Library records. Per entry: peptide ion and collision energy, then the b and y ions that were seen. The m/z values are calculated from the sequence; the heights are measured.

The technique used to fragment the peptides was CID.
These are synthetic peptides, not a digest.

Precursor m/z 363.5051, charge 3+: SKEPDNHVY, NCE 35
808.358 ... 1% <b7>
647.278 ... 3% <y5>
557.257 ... 3% <b5>
532.251 ... 26% <y4>
501.238 ... 19% <y8^2>
454.217 ... 100% <b8^2>
442.230 ... 2% <b4>
437.190 ... 8% <y7^2>
418.208 ... 7% <y3>
404.683 ... 26% <b7^2>
372.669 ... 5% <y6^2>
345.177 ... 36% <b3>
336.153 ... 6% <b6^2>
324.143 ... 2% <y5^2>
281.150 ... 10% <y2>
279.132 ... 49% <b5^2>
266.629 ... 3% <y4^2>
221.618 ... 1% <b4^2>
216.134 ... 7% <b2>
182.081 ... 40% <y1>

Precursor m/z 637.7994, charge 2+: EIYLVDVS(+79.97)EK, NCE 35
1128.486 ... 2% <b9>
1032.465 ... 22% <y8>
999.443 ... 1% <b8>
869.402 ... 21% <y7>
832.445 ... 7% <b7>
756.318 ... 63% <y6>
733.377 ... 5% <b6>
657.249 ... 100% <y5>
618.350 ... 41% <b5>
573.278 ... 10% <y9^2>
542.222 ... 24% <y4>
519.281 ... 10% <b4>
516.736 ... 17% <y8^2>
443.154 ... 28% <y3>
435.204 ... 10% <y7^2>
406.197 ... 7% <b3>
378.662 ... 1% <y6^2>
276.155 ... 2% <y2>
243.134 ... 7% <b2>

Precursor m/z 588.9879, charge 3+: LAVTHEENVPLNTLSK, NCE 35
993.500 ... 32% <b9>
894.432 ... 15% <b8>
871.525 ... 1% <y8>
826.436 ... 2% <y15^2>
809.925 ... 1% <b15^2>
790.918 ... 22% <y14^2>
780.389 ... 3% <b7>
772.456 ... 100% <y7>
741.383 ... 2% <y13^2>
709.867 ... 2% <b13^2>
675.404 ... 5% <y6>
562.320 ... 5% <y5>
545.780 ... 3% <b10^2>
522.303 ... 1% <b5>
497.254 ... 74% <b9^2>
448.277 ... 14% <y4>
436.266 ... 2% <y8^2>
386.732 ... 85% <y7^2>

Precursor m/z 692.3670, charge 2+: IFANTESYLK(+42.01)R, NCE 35
1270.643 ... 4% <y10>
1209.615 ... 18% <b10>
1123.574 ... 100% <y9>
1052.537 ... 51% <y8>
1039.510 ... 8% <b9>
938.494 ... 49% <y7>
926.425 ... 7% <b8>
837.446 ... 66% <y6>
763.362 ... 3% <b7>
708.404 ... 87% <y5>
676.330 ... 13% <b6>
635.825 ... 25% <y10^2>
621.372 ... 34% <y4>
605.311 ... 1% <b10^2>
562.291 ... 24% <y9^2>
547.287 ... 10% <b5>
526.772 ... 3% <y8^2>
469.751 ... 1% <y7^2>
458.309 ... 36% <y3>
446.240 ... 12% <b4>
345.224 ... 25% <y2>
332.197 ... 16% <b3>
261.160 ... 33% <b2>

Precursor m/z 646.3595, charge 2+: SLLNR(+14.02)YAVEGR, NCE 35
1117.600 ... 12% <b10>
1060.579 ... 100% <b9>
931.536 ... 21% <b8>
832.468 ... 10% <b7>
761.430 ... 3% <b6>
694.352 ... 30% <y6>
602.844 ... 2% <y10^2>
598.367 ... 6% <b5>
559.304 ... 1% <b10^2>
546.301 ... 3% <y9^2>
531.289 ... 15% <y5>
530.793 ... 3% <b9^2>
489.759 ... 2% <y8^2>
460.251 ... 5% <y4>
432.738 ... 2% <y7^2>
361.183 ... 4% <y3>
314.207 ... 2% <b3>
232.140 ... 37% <y2>
201.123 ... 2% <b2>

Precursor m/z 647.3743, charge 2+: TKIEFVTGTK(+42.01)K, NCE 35
1147.636 ... 8% <b10>
1064.599 ... 100% <y9>
977.530 ... 3% <b9>
951.515 ... 72% <y8>
876.483 ... 3% <b8>
822.472 ... 44% <y7>
819.461 ... 13% <b7>
718.413 ... 20% <b6>
675.404 ... 28% <y6>
619.345 ... 11% <b5>
596.850 ... 10% <y10^2>
576.335 ... 40% <y5>
489.269 ... 1% <b9^2>
476.261 ... 3% <y8^2>
475.287 ... 19% <y4>
472.277 ... 12% <b4>
418.266 ... 4% <y3>
359.710 ... 1% <b6^2>
343.234 ... 19% <b3>
317.218 ... 3% <y2>
230.150 ... 19% <b2>

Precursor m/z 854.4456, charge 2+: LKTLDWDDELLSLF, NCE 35
1542.805 ... 1% <b13>
1429.721 ... 22% <b12>
1342.689 ... 48% <b11>
1229.605 ... 14% <b10>
1137.546 ... 12% <y9>
1116.521 ... 10% <b9>
987.478 ... 11% <b8>
951.467 ... 5% <y8>
872.451 ... 8% <b7>
836.440 ... 48% <y7>
797.904 ... 4% <y13^2>
771.906 ... 53% <b13^2>
757.424 ... 34% <b6>
721.413 ... 100% <y6>
715.364 ... 31% <b12^2>
671.848 ... 21% <b11^2>
615.306 ... 5% <b10^2>
592.370 ... 10% <y5>
571.345 ... 12% <b5>
494.243 ... 1% <b8^2>
479.286 ... 6% <y4>
456.318 ... 1% <b4>
366.202 ... 8% <y3>
343.234 ... 2% <b3>
279.170 ... 6% <y2>